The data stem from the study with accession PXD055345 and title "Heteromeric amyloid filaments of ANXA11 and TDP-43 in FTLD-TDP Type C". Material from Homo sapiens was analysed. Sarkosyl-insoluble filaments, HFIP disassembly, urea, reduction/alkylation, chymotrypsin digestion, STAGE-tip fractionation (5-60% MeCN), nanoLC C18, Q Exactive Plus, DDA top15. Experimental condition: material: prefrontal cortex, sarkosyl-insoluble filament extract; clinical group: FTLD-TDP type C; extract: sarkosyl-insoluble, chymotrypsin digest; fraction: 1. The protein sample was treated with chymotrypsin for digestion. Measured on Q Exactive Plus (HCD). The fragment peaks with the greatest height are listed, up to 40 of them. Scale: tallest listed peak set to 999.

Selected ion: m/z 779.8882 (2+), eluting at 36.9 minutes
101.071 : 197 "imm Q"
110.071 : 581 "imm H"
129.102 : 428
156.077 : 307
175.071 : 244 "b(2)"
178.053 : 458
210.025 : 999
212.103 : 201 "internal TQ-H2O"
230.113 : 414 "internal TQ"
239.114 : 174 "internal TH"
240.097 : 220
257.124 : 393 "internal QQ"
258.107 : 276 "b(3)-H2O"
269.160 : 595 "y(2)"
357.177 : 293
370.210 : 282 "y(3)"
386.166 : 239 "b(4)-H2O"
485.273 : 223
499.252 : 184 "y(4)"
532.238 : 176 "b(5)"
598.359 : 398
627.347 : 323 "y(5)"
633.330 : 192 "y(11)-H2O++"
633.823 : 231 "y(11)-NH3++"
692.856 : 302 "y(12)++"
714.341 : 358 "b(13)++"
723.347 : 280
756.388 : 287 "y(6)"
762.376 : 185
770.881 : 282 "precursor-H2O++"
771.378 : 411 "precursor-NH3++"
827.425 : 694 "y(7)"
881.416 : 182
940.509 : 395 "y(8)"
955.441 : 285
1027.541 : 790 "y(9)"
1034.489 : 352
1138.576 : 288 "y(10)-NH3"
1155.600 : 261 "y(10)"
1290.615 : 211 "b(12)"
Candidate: SSTQQSLAEKETHL [99%]
Mods: none
Calculated mass: 1557.7635 Da
Bonds covered: 11 of 13
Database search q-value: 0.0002
Source protein: ELKS/Rab6-interacting/CAST family member 1 (ERC1, Q8IUD2)
Protein positions: 896-909